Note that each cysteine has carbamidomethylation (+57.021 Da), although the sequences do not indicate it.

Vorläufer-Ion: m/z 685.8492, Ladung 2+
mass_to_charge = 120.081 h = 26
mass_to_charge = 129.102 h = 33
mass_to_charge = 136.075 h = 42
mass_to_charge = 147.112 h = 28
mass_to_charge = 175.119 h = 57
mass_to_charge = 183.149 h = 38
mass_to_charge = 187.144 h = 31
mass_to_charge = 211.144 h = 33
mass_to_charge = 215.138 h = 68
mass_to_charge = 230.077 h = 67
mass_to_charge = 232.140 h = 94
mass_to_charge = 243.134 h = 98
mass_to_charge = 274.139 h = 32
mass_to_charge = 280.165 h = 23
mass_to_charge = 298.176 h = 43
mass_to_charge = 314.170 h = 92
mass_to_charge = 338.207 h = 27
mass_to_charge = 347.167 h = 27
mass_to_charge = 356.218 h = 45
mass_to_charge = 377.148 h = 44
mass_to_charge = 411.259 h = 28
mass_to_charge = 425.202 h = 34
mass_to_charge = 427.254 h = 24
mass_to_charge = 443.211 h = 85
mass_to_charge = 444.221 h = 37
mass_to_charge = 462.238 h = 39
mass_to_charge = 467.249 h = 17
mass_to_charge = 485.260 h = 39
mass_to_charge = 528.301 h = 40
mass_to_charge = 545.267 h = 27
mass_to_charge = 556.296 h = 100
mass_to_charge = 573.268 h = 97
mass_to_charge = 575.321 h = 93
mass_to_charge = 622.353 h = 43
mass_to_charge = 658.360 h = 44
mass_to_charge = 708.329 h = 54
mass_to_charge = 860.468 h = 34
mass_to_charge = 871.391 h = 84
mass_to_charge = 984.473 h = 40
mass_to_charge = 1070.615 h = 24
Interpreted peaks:
ion	m/z
y1	175.12
y2	232.14
y3	347.17
y4	444.22
y5	545.27
y6	708.33
y7	871.39
y8	984.47
b2	215.14
b3-H2O	298.18
a2	187.14
int. TTA	274.14
imm. Y	136.08
Best hit: ITTALYYTPN(+0.98)GR
Chance of being right: 99%
Modified residues: deamidation on N10
Formula: C62H95N15O20
Matched intensity: 33%
Precursor neutral mass: 1369.684 Da
Order not shown by the fragments: I1-T2, T3-A4

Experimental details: Digest: trypsin. Acquisition was done on Q Exactive HF.